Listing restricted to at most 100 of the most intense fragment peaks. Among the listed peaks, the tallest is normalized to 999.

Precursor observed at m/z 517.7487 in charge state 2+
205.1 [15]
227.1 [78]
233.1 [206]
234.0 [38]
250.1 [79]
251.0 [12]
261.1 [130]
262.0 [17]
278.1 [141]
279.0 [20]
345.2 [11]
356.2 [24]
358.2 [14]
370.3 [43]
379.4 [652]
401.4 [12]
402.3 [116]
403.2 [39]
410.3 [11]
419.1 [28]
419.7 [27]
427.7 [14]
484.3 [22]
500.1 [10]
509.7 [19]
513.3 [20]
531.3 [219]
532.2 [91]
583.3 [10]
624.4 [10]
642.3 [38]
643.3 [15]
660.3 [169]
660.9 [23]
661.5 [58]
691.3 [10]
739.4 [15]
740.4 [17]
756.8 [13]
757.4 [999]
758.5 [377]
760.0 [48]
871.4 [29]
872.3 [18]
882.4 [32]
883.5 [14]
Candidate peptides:
* YNPEEGAVR (99%)
Elemental formula: C44H67N13O16
Theoretical neutral mass: 1033.4829 Da
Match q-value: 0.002
Observed mass: 1033.483 Da
Termini: one end was not made by the enzyme
Ion assignments: 250.1 is a2, 261.1 is b2-NH3, 278.1 is b2, 370.3 is y7-H2O 2+, 379.4 is y7 2+, 402.3 is y4, 403.2 is y4 isotope, 513.3 is y5-H2O, 531.3 is y5, 532.2 is y5 isotope, 642.3 is y6-H2O, 660.3 is y6, 757.4 is y7, 758.5 is y7 isotope, 871.4 is y8, 872.3 is y8 isotope

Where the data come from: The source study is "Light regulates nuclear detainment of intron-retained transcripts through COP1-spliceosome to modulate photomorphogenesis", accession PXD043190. The biological source of the sample is Arabidopsis thaliana. Enzyme: trypsin. Fragmentation: HCD; instrument: Orbitrap Fusion. Fragments were measured at unit resolution, so match them within 0.5 m/z.